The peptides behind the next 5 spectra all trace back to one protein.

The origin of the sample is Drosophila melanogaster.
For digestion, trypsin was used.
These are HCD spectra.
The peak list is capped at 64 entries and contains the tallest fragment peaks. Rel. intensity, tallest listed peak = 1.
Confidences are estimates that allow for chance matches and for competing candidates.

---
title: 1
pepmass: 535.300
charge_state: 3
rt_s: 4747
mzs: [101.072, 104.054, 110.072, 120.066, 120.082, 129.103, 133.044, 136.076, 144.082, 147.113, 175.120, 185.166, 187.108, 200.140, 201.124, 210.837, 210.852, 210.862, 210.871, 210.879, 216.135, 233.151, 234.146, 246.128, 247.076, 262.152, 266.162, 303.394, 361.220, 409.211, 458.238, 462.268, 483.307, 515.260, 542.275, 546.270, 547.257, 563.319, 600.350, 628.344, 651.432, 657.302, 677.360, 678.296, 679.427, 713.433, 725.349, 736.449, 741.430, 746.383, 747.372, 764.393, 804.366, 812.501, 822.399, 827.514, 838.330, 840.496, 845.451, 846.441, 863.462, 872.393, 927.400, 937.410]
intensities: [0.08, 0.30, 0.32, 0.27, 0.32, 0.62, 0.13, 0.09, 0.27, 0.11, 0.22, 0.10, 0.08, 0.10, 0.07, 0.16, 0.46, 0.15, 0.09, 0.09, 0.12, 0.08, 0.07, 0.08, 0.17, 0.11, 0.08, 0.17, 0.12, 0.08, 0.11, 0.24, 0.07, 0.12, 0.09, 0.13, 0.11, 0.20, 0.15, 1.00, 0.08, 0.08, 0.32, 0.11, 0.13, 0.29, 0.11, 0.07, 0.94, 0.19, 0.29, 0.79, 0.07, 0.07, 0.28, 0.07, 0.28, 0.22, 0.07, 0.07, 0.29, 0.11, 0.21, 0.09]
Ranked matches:
1. SRVDGLIVSNTTVSR (99%)
Ions assigned:
| m/z | ion |
|---|---|
| 175.12 | y1 |
| 187.11 | int. VS |
| 201.12 | int. TV |
| 262.15 | y2 |
| 361.22 | y3 |
| 458.24 | b4 |
| 462.27 | y4 |
| 515.26 | b5 |
| 563.32 | y5 |
| 600.35 | a6 |
| 628.34 | b6 |
| 677.36 | y6 |
| 713.43 | a7 |
| 741.43 | b7 |
| 746.38 | y7-18 |
| 747.37 | y7-17 |
| 764.39 | y7 |
| 812.50 | a8 |
| 840.50 | b8 |
| 845.45 | y8-18 |
| 846.44 | y8-17 |
| 863.46 | y8 |

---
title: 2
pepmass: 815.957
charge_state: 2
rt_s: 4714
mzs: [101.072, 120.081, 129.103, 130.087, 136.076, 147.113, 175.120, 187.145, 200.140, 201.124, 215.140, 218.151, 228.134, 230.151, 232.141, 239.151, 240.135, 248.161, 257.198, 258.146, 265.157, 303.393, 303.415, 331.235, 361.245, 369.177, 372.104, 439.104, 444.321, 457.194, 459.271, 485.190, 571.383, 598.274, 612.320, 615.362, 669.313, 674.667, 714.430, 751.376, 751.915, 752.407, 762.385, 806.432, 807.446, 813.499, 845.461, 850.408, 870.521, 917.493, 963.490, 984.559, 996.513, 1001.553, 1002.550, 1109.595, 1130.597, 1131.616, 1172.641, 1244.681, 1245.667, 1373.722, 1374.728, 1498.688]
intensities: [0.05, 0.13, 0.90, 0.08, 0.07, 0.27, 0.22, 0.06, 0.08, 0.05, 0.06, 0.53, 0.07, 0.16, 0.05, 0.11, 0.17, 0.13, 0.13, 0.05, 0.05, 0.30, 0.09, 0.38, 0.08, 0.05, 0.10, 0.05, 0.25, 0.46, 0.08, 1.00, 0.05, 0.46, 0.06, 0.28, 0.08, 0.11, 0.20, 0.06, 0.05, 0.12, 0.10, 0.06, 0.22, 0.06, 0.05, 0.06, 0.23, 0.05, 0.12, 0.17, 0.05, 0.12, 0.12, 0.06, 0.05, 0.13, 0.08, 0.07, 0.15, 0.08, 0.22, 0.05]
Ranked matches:
1. KKENFNGVVGVNLGR (99%)
Ions assigned:
| m/z | ion |
|---|---|
| 120.08 | immonium F |
| 175.12 | y1 |
| 232.14 | y2 |
| 257.20 | b2 |
| 459.27 | y4 |
| 615.36 | y6 |
| 714.43 | y7 |
| 751.92 | y14(2+) |
| 807.45 | precursor-17(2+) |
| 813.50 | y8 |
| 870.52 | y9 |
| 917.49 | b8 |
| 984.56 | y10 |
| 1131.62 | y11 |
| 1172.64 | b11 |
| 1245.67 | y12 |
| 1374.73 | y13 |

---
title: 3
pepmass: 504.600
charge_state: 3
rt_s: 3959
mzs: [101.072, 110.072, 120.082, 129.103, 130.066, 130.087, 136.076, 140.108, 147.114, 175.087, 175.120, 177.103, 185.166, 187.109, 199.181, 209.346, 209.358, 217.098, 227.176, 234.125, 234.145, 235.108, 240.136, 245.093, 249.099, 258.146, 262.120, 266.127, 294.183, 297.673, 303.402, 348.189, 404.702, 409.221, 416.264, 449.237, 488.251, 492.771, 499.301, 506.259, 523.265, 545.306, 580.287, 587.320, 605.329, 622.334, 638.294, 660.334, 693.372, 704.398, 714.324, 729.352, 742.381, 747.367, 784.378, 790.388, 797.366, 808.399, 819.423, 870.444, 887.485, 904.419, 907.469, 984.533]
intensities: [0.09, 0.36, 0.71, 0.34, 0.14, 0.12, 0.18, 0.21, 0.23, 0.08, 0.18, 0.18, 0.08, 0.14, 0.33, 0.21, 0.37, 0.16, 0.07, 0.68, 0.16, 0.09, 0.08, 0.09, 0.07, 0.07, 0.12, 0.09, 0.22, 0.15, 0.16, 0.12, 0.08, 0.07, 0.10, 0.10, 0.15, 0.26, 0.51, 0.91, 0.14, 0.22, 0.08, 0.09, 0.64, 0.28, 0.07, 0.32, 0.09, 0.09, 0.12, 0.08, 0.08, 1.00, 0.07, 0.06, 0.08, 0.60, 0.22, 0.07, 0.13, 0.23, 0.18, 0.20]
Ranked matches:
1. LGHTNVADVVGTNSK (99%)
Ions assigned:
| m/z | ion |
|---|---|
| 110.07 | immonium H |
| 129.10 | y1-18 |
| 130.09 | y1-17 |
| 147.11 | y1 |
| 234.15 | y2 |
| 240.14 | int. VGT-18 |
| 258.15 | int. VGT |
| 348.19 | y3 |
| 404.70 | b8(2+) |
| 409.22 | b4 |
| 449.24 | y4 |
| 488.25 | y5-18 |
| 506.26 | y5 |
| 523.27 | b5 |
| 587.32 | y6-18 |
| 605.33 | y6 |
| 622.33 | b6 |
| 693.37 | b7 |
| 704.40 | y7 |
| 790.39 | b8-18 |
| 808.40 | b8 |
| 819.42 | y8 |
| 907.47 | b9 |
Likely also present: NFSDEQLR (2+), giving y1 175.12, b2 262.12, y3 416.26, y4 545.31, y5 660.33, y6 747.37

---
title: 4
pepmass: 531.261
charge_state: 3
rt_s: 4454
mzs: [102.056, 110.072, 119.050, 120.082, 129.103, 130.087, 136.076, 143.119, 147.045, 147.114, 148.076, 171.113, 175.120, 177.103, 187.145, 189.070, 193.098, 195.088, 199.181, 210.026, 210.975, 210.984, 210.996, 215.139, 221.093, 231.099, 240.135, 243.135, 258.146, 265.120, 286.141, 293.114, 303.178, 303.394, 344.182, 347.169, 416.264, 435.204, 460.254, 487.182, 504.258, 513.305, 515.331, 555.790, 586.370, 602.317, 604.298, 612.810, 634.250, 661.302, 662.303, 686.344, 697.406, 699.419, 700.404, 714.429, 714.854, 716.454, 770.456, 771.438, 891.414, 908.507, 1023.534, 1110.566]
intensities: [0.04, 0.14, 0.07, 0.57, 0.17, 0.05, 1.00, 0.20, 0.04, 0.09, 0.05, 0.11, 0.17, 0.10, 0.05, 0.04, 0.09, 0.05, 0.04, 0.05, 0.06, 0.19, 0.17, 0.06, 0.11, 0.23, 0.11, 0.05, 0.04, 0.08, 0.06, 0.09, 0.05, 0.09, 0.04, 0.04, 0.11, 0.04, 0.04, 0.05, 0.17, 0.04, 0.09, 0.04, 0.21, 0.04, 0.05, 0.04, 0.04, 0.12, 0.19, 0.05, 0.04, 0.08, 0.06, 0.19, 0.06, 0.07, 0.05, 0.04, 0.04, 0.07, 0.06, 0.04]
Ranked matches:
1. YGFNSDGHQAVLQR (99%)
Ions assigned:
| m/z | ion |
|---|---|
| 110.07 | immonium H |
| 120.08 | immonium F |
| 136.08 | immonium Y |
| 143.12 | int. AV-28 |
| 171.11 | int. AV |
| 175.12 | y1 |
| 193.10 | a2 |
| 195.09 | int. GH |
| 221.09 | b2 |
| 303.18 | y2 |
| 416.26 | y3 |
| 515.33 | y4 |
| 555.79 | y10(2+) |
| 586.37 | y5 |
| 604.30 | y11-17(2+) |
| 612.81 | y11(2+) |
| 686.34 | y12(2+) |
| 697.41 | y6-17 |
| 714.43 | y6 |
| 714.85 | y13(2+) |
| 908.51 | y8 |
| 1023.53 | y9 |
| 1110.57 | y10 |

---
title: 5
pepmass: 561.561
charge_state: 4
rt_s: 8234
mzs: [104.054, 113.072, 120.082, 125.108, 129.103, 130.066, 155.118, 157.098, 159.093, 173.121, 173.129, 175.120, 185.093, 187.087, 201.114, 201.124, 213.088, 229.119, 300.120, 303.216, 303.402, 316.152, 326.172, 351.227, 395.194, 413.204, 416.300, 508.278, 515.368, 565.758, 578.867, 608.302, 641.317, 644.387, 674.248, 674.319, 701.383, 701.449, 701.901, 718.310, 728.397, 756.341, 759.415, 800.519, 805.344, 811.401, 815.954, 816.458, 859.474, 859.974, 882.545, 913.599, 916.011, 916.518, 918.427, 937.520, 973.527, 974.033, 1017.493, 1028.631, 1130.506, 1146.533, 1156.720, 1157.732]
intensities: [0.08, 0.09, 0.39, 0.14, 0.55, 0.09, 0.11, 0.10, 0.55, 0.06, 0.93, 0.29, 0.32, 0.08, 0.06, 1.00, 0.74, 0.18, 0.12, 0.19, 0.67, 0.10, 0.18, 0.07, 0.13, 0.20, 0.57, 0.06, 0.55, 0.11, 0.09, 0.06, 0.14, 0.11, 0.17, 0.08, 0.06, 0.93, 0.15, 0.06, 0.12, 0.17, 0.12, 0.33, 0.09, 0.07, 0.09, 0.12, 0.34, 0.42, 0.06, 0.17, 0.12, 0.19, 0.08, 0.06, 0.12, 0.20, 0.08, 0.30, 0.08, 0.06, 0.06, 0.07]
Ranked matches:
1. LSPDLSLDDMKDIVWVIKR (99%)
Ions assigned:
| m/z | ion |
|---|---|
| 104.05 | immonium M |
| 157.10 | int. SP-28 |
| 159.09 | immonium W |
| 173.13 | a2 |
| 175.12 | y1 |
| 185.09 | int. SP |
| 201.12 | b2 |
| 213.09 | int. PD |
| 229.12 | int. DL |
| 300.12 | int. SPD |
| 303.22 | y2 |
| 316.15 | int. DLS |
| 326.17 | int. PDL |
| 351.23 | y5(2+) |
| 395.19 | b4-18 |
| 413.20 | b4 |
| 416.30 | y3 |
| 508.28 | b5-18 |
| 515.37 | y4 |
| 578.87 | y9(2+) |
| 608.30 | b11(2+) |
| 641.32 | int. PDLSLD |
| 644.39 | y10(2+) |
| 701.45 | y5 |
| 701.90 | y11(2+) |
| 759.42 | y12(2+) |
| 800.52 | y6 |
| 815.95 | y13(2+) |
| 816.46 | y13(2+)+i |
| 859.47 | y14(2+) |
| 859.97 | y14(2+)+i |
| 913.60 | y7 |
| 916.01 | y15(2+) |
| 916.52 | y15(2+)+i |
| 973.53 | y16(2+) |
| 974.03 | y16(2+)+i |
| 1028.63 | y8 |
| 1156.72 | y9 |
| 1157.73 | y9+i |

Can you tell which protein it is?
Dihydroorotate dehydrogenase (quinone), mitochondrial (Dhod, P32748).

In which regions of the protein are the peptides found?
YGFNSDGHQAVLQR (154-167), KKENFNGVVGVNLGR (173-187), LSPDLSLDDMKDIVWVIKR (259-277), SRVDGLIVSNTTVSR (280-294), LGHTNVADVVGTNSK (386-400).

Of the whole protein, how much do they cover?
Covered: 78 of 405 residues = 19%.